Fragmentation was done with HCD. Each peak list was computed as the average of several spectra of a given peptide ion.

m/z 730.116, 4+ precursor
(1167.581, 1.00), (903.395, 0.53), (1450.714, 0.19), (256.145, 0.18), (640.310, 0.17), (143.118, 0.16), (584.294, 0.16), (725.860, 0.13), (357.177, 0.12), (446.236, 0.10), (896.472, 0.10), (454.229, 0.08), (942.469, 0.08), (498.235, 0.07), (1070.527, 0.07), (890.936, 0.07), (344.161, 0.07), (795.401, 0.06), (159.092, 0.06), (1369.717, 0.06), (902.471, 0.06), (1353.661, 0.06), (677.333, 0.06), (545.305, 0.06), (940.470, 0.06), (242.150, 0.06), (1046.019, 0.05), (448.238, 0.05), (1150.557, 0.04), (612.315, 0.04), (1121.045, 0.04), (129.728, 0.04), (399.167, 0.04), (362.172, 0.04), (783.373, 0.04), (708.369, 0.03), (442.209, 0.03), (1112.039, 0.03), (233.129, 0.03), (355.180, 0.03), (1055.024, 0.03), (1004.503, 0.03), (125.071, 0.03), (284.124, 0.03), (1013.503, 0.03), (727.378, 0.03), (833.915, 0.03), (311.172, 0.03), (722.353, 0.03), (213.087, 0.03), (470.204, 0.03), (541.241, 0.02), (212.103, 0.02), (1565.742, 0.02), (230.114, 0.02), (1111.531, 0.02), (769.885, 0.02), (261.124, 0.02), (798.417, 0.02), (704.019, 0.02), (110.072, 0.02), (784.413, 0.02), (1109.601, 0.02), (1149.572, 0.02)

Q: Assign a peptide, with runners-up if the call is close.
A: SASVLHNM[Oxidation]VRAVADPWPGAFSYVGNQK
P(correct): 95%

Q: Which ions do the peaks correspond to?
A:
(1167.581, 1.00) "y11", (903.395, 0.53) "none", (1450.714, 0.19) "y13", (256.145, 0.18) "none", (640.310, 0.17) "none", (143.118, 0.16) "none", (584.294, 0.16) "y11++", (725.860, 0.13) "y13++", (357.177, 0.12) "int(AVAD)", (446.236, 0.10) "y4", (896.472, 0.10) "none", (454.229, 0.08) "none", (942.469, 0.08) "y8", (498.235, 0.07) "none", (1070.527, 0.07) "y10", (890.936, 0.07) "none", (344.161, 0.07) "none", (795.401, 0.06) "y7", (159.092, 0.06) "imm(W)", (1369.717, 0.06) "none", (902.471, 0.06) "none", (1353.661, 0.06) "y12", (677.333, 0.06) "y12++", (545.305, 0.06) "y5", (940.470, 0.06) "none", (242.150, 0.06) "int(AVA)", (1046.019, 0.05) "none", (448.238, 0.05) "none", (1150.557, 0.04) "y11-NH3", (612.315, 0.04) "none", (1121.045, 0.04) "none", (129.728, 0.04) "none", (399.167, 0.04) "int(DPW)", (362.172, 0.04) "none", (783.373, 0.04) "y14++", (708.369, 0.03) "y6", (442.209, 0.03) "none", (1112.039, 0.03) "none", (233.129, 0.03) "none", (355.180, 0.03) "none", (1055.024, 0.03) "none", (1004.503, 0.03) "none", (125.071, 0.03) "none", (284.124, 0.03) "int(ADP)", (1013.503, 0.03) "y9", (727.378, 0.03) "none", (833.915, 0.03) "none", (311.172, 0.03) "none", (722.353, 0.03) "none", (213.087, 0.03) "int(DP)", (470.204, 0.03) "int(ADPW)", (541.241, 0.02) "none", (212.103, 0.02) "none", (1565.742, 0.02) "y14", (230.114, 0.02) "none", (1111.531, 0.02) "none", (769.885, 0.02) "none", (261.124, 0.02) "none", (798.417, 0.02) "none", (704.019, 0.02) "none", (110.072, 0.02) "imm(H)", (784.413, 0.02) "none", (1109.601, 0.02) "none", (1149.572, 0.02) "y11-H2O"

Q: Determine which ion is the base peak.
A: The peak at m/z 1167.581 is the ion y11, which here means the last 11 residues (PGAFSYVGNQK), charge 1+.